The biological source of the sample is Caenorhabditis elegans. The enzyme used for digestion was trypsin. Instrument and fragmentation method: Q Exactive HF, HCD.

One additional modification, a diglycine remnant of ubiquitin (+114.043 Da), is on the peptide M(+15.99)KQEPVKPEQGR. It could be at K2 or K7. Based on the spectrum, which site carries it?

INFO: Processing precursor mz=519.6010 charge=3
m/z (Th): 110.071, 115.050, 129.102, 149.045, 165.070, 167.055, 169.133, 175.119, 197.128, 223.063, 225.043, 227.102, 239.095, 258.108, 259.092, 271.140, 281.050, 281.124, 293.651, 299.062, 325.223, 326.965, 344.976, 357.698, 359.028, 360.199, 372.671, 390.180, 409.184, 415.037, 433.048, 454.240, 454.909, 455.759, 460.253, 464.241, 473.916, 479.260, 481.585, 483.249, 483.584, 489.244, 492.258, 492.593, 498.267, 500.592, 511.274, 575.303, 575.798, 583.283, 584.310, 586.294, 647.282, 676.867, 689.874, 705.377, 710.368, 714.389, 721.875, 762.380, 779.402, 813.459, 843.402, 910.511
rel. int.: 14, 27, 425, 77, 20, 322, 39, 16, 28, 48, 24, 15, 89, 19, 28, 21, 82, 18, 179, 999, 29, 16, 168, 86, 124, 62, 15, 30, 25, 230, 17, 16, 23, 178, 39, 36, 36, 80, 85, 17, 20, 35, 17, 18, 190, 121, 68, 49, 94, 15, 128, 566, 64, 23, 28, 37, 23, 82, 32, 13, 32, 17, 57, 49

It is on K2, making the peptide M(+15.99)K(+114.04)QEPVKPEQGR. y6²⁺ at 357.698, y8²⁺ at 455.759 and y10²⁺ at 584.310: consistent with K2, not with K7.

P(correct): 99%
Fragment matches: y5 = 586.294, prec-CH4SO³⁺ = 498.267, y5²⁺ = 293.651, y8²⁺ = 455.759, y10²⁺ = 584.310, y10-NH3²⁺ = 575.798, y6²⁺ = 357.698, y6 = 714.389, y9-H2O²⁺ = 511.274, b4 = 647.282, y3 = 360.199, b6 = 843.402, y10-H2O²⁺ = 575.303, y8 = 910.511, y11²⁺ = 705.377, y4 = 489.244, b6-CH4SO = 779.402, b2 = 390.180, internal PVK = 325.223, y7 = 813.459, y1 = 175.119, b3-CH4SO = 454.240, b4-CH4SO = 583.283, b5²⁺ = 372.671